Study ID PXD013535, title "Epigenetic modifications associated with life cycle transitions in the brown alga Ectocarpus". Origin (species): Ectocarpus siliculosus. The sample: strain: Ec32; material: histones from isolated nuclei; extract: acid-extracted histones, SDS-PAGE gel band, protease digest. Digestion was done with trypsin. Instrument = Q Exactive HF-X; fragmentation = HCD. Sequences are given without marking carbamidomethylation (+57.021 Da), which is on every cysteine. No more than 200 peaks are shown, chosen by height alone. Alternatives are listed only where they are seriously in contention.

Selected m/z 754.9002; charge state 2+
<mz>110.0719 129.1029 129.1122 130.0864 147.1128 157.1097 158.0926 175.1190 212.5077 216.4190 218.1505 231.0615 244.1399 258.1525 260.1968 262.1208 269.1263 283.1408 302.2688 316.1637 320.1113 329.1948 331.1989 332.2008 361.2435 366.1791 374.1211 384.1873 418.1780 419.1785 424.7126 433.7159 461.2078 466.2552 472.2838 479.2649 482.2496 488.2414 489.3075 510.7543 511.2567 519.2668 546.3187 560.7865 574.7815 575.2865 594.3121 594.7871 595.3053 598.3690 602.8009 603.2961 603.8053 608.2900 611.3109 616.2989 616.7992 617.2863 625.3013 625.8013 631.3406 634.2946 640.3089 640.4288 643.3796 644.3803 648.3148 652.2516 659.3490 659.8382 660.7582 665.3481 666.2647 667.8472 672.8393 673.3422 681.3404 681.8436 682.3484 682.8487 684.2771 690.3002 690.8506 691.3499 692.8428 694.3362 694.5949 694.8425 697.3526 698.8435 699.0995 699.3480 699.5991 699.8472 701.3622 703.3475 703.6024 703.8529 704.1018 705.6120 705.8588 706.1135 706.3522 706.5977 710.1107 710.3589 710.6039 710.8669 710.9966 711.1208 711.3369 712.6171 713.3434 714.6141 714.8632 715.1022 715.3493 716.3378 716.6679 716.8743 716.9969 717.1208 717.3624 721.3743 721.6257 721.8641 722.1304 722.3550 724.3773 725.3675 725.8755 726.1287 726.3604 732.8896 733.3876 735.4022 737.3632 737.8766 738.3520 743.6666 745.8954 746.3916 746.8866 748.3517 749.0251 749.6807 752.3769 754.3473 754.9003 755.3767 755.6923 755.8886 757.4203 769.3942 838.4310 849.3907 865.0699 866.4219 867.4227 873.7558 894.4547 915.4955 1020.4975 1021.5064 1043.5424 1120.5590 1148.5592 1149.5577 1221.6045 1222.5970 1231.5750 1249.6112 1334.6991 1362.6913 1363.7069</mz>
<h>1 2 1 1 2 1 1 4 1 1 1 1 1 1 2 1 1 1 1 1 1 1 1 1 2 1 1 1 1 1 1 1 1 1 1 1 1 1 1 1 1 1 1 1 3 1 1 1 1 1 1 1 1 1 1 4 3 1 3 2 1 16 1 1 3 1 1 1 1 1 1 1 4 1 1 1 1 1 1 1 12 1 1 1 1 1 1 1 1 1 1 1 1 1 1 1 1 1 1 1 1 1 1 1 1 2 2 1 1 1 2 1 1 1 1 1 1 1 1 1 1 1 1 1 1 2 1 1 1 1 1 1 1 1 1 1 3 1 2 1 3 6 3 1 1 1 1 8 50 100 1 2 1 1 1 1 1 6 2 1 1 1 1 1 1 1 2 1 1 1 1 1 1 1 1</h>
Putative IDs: {"RTAHQASNPGQTLK": "high"}
Calculated monoisotopic mass: 1507.7855 Da
Error: +0.2 ppm
Explained intensity: 36%
Cleavages seen: 12 of 13
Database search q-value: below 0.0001
Organism: Ectocarpus siliculosus
Observed mass: 1507.786 Da
Stretches of unproven order: R1-T2
Assignments: 754.9003 [p(2+)] | 746.3916 [p-17(2+)] | 866.4219 [b8] | 616.2989 [b12-18(2+)] | 745.8954 [p-18(2+)] | 616.7992 [b12-18(2+) 13C] | 574.7815 [b11(2+)] | 643.3796 [y6] | 625.3013 [b12(2+)] | 746.8866 [p-17(2+) 13C] | 625.8013 [b12(2+) 13C] | 361.2435 [y3] | 1148.5592 [b11] | 867.4227 [b8 13C] | 147.1128 [y1] | 260.1968 [y2] | 129.1029 [y1-18] | 672.8393 [b13-18(2+)] | 575.2865 [b11(2+) 13C] | 681.8436 [b13(2+)] | 594.3121 [b5] | 1020.4975 [b10] | 752.3769 [b7] | 665.3481 [b6] | 510.7543 [b10(2+)] | 682.3484 [b13(2+) 13C] | 1149.5577 [b11 13C] | 466.2552 [b4] | 283.1408 [int(PGQ)] | 130.0864 [y1-17] | 1249.6112 [b12] | 673.3422 [b13-18(2+) 13C] | 433.7159 [b8(2+)] | 915.4955 [y9] | 329.1948 [b3] | 838.4310 [a8] | 1021.5064 [b10 13C] | 644.3803 [y6 13C] | 110.0719 [immonium H] | 667.8472 [y13-18(2+)] | 1362.6913 [b13] | 511.2567 [b10(2+) 13C] | 1120.5590 [a11] | 482.2496 [b9(2+)] | 1221.6045 [a12] | 849.3907 [b8-17] | 472.2838 [y4-17] | 757.4203 [y7] | 424.7126 [b8-18(2+)] | 546.3187 [y5] | 1334.6991 [y13-18] | 129.1122 [a1] | 1043.5424 [y10] | 269.1263 [int(NPG)] | 489.3075 [y4] | 648.3148 [b6-17] | 682.8487 [b13(2+) 13C2] | 384.1873 [int(PGQT)] | 258.1525 [b2]